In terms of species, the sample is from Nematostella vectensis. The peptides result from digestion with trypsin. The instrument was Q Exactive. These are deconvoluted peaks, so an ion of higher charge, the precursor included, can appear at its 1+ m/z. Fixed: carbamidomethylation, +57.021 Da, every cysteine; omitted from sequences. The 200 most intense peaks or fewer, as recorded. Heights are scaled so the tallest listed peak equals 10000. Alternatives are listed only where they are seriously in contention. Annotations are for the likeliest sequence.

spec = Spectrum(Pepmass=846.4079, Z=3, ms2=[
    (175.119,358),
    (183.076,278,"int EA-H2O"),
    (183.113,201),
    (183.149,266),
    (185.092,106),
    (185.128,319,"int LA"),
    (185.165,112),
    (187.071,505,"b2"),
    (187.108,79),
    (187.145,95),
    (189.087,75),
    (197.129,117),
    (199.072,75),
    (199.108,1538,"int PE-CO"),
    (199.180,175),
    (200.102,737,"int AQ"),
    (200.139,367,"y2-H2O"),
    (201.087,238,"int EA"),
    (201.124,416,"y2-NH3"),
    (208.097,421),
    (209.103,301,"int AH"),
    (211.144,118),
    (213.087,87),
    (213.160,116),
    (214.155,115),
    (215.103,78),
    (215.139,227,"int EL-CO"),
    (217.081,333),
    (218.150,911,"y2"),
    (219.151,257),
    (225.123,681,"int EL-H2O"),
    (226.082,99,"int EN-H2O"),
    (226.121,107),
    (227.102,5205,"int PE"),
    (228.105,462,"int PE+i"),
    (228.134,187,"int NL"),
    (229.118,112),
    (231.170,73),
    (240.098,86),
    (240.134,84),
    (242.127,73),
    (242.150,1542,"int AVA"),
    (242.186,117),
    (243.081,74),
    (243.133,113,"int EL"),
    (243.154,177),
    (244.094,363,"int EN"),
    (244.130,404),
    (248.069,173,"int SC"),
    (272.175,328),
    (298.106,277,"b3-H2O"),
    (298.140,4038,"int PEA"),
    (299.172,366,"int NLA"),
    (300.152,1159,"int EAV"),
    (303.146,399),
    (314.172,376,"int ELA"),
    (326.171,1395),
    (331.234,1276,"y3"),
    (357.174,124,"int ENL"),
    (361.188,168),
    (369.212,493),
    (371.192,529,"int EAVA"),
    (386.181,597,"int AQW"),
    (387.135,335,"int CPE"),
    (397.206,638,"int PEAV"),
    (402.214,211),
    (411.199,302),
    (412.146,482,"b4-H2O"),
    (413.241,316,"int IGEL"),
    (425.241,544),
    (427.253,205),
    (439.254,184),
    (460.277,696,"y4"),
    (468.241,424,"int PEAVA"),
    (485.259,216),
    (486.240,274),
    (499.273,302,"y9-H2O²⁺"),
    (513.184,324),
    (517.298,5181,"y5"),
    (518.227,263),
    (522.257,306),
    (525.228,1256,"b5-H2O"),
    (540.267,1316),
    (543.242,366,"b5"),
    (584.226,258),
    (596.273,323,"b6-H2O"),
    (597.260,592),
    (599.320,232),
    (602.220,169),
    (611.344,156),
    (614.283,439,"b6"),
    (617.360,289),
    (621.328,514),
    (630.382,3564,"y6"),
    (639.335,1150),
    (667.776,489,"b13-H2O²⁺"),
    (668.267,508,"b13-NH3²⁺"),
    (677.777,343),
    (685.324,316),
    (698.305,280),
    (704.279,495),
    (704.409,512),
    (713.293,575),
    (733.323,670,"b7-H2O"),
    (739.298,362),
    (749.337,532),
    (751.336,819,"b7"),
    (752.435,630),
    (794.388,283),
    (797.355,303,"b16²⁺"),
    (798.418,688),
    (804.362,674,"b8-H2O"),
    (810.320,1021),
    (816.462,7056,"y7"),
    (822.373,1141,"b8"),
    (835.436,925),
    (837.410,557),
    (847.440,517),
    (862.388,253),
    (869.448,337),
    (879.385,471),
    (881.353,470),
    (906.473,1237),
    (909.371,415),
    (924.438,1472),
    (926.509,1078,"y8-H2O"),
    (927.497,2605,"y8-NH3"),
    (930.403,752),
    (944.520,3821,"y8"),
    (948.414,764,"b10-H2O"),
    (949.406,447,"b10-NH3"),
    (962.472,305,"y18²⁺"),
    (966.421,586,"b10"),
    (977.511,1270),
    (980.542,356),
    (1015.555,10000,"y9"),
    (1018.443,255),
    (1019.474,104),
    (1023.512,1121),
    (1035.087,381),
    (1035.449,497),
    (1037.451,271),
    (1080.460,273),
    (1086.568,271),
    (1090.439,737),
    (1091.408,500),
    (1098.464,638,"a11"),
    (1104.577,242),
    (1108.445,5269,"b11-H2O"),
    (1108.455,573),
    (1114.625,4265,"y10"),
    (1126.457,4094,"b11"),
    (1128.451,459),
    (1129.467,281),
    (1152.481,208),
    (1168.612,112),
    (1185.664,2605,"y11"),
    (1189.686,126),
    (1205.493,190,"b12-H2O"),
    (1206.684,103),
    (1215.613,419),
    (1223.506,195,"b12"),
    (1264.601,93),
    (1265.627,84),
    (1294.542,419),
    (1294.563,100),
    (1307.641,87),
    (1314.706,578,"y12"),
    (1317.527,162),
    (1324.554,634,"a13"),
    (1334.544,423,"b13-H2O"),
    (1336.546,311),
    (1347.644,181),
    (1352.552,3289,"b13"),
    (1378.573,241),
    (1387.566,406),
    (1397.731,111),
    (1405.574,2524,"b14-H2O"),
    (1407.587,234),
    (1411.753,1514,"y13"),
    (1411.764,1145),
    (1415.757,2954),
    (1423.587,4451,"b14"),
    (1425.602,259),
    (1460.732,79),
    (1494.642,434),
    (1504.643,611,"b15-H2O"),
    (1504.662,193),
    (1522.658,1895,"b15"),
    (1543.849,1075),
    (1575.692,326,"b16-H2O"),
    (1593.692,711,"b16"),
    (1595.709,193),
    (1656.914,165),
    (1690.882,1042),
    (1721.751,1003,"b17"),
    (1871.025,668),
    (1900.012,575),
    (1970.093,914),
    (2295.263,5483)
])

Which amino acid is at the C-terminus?
The residue is lysine (K).

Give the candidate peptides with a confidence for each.
  EGENLAHAGSCPEAVAQWIGELAK, probability 0.99

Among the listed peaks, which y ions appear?
y2, y3, y4, y5, y6, y7, y8, y9, y10, y11, y12, y13 and y18.

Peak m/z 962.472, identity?
m/z 962.472 is labelled y18²⁺, which refers to the last 18 residues (HAGSCPEAVAQWIGELAK), charge 2+.

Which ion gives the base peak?
At m/z 1015.555 the ion is y9, which denotes the last 9 residues (AQWIGELAK), charge 1+.

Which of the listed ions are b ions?
b2, b5, b6, b7, b8, b10, b11, b12, b13, b14, b15, b16 and b17.